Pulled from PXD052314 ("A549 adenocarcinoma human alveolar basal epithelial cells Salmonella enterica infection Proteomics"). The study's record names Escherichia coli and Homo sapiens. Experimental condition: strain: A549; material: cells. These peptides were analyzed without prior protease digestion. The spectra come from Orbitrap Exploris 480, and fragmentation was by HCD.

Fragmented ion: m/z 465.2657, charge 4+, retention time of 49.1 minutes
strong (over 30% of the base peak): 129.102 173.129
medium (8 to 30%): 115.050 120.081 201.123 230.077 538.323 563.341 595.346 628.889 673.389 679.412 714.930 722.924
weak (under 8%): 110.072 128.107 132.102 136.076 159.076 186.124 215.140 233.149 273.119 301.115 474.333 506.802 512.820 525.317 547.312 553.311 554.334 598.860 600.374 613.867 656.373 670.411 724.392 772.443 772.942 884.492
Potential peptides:
1) SLGGDATGVDRNIKKITL (0.99)
Modified residues: none
Calculated mass: 1857.0320 Da
Error: +0.9 ppm
Intensity explained: 57%
Backbone bonds with an ion: 9 of 17
Precursor neutral mass: 1857.034 Da
Order taken from the database: S1-L2, V9-K14, K15-I16
Peak labels: 115.050: internal-GG, 132.102: y1, 159.076: internal-TG, 173.129: a2, 201.123: b2, 215.140: y2-H2O, 230.077: internal-GGD, 233.149: y2, 301.115: internal-GGDA, 474.333: y4, 553.311: y16+++, 600.374: y10++, 628.889: y11++, 670.411: y12-H2O++, 679.412: y12++, 714.930: y13++, 772.443: y14++, 772.942: y14++ iso1